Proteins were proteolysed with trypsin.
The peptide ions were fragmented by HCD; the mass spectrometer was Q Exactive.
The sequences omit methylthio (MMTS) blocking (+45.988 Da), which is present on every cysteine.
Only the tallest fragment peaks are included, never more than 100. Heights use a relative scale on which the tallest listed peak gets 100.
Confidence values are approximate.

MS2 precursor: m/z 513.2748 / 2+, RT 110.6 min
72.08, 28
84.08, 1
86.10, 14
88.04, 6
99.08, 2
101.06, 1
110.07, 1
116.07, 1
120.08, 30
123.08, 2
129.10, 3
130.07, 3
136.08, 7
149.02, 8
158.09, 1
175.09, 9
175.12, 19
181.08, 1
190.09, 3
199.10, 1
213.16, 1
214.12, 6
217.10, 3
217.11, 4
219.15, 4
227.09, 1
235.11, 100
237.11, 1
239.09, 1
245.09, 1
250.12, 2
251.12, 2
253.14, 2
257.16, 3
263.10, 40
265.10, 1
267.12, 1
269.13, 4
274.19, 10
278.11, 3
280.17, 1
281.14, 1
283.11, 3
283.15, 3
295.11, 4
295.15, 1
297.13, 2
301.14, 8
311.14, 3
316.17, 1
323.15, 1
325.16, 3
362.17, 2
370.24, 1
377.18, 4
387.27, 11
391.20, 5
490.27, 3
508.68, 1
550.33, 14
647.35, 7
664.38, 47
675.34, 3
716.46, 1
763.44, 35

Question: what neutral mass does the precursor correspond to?
1024.535 Da, obtained as 2 × (m/z − 1.00728).

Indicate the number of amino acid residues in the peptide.
Its length is 8 residues.

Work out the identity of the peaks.
72.08  imm(V)
86.10  imm(L/I)
88.04  a(1)
120.08  imm(F)
136.08  imm(Y)
158.09  y(1)-NH3
175.12  y(1)
213.16  LV internal
214.12  VN internal
235.11  a(2)
245.09  b(2)-H2O
250.12  NY-CO internal
257.16  y(2)-NH3
263.10  b(2)
274.19  y(2)
278.11  NY internal
362.17  b(3)
370.24  y(3)-NH3
377.18  VNY internal
387.27  y(3)
391.20  NYL internal
490.27  VNYL internal
550.33  y(4)
647.35  y(5)-NH3
664.38  y(5)
763.44  y(6)

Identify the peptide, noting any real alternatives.
DFVNYLVR [confident, 99%]